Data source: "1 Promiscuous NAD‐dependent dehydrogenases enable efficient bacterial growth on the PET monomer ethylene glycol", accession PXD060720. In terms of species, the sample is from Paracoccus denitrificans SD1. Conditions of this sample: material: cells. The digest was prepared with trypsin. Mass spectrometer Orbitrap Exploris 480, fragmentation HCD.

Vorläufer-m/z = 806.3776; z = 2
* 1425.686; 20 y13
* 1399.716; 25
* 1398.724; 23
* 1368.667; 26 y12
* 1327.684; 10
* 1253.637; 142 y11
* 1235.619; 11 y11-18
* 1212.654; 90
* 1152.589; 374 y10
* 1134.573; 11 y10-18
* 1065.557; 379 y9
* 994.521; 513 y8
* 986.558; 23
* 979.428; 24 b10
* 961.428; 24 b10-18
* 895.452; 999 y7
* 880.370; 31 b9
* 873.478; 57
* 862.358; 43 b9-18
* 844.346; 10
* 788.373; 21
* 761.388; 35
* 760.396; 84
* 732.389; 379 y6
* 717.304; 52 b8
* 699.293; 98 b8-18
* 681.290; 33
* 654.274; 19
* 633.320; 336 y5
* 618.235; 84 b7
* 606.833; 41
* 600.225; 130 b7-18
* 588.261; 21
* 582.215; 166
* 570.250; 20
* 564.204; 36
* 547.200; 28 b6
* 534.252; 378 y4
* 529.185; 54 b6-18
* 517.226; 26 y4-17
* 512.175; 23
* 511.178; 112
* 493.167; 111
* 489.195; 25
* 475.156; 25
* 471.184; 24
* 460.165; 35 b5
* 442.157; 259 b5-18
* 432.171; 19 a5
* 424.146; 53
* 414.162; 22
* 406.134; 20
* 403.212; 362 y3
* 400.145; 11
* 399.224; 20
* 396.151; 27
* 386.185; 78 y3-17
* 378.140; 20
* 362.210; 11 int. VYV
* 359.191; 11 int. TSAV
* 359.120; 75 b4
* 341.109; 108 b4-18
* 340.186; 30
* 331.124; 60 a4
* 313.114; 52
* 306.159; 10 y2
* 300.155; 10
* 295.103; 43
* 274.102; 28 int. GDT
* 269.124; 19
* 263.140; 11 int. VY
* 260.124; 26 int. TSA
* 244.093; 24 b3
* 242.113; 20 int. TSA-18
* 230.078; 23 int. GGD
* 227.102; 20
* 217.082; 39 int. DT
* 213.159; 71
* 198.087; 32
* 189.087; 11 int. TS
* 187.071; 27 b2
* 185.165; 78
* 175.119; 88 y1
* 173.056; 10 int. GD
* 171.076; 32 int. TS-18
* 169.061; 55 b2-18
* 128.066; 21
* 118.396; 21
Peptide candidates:
1. EGGDTSAVYVVMPMR (prob. 99%)
Modifications: none
Elemental formula: C68H110N18O23S2
Monoisotopic mass: 1610.7433 Da
Error: -1.6 ppm
Share of listed intensity explained: 78%
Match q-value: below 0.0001
From protein: Beta sliding clamp (Pden_2834, A1B5X4)
Protein's organism: Paracoccus denitrificans
Precursor neutral mass: 1610.741 Da
Order not shown by the fragments: E1-G2